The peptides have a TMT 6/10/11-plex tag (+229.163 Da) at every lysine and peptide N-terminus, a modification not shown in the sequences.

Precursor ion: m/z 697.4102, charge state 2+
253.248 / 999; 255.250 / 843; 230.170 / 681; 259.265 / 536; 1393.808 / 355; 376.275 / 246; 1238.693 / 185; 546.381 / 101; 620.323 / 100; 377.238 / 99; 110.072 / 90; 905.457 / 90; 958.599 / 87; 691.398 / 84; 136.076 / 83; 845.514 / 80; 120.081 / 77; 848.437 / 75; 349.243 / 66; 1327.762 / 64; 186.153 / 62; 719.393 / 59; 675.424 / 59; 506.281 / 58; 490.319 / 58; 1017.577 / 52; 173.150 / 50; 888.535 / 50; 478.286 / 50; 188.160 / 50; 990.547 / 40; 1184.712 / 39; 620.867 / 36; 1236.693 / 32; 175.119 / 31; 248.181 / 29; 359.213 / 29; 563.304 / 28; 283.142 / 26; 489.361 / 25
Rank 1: FEGGVEGIK [99%]
Modifications: only the fixed ones; Chemical formula: C58[13C]8H106N12[15N]2O18; Theoretical neutral mass: 1392.8019 Da; Bond coverage: 8 of 8; Species: Pisum sativum; Stretches of unproven order: none
Peaks accounted for:
376.28  y1
489.36  y2
546.38  y3
675.42  y4
888.54  y7
1017.58  y8
377.24  b1
506.28  b2
563.30  b3
620.32  b4
719.39  b5
848.44  b6
905.46  b7
349.24  a1
478.29  a2
691.40  a5
1393.81  p
120.08  imm(F)
230.17  whole tag

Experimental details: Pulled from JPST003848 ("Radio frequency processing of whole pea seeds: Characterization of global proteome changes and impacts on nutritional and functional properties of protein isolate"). Taxon: Lathyrus oleraceus subsp. oleraceus. Sample conditions: material: seed protein isolate. The sample was digested using trypsin. Acquired on Q Exactive.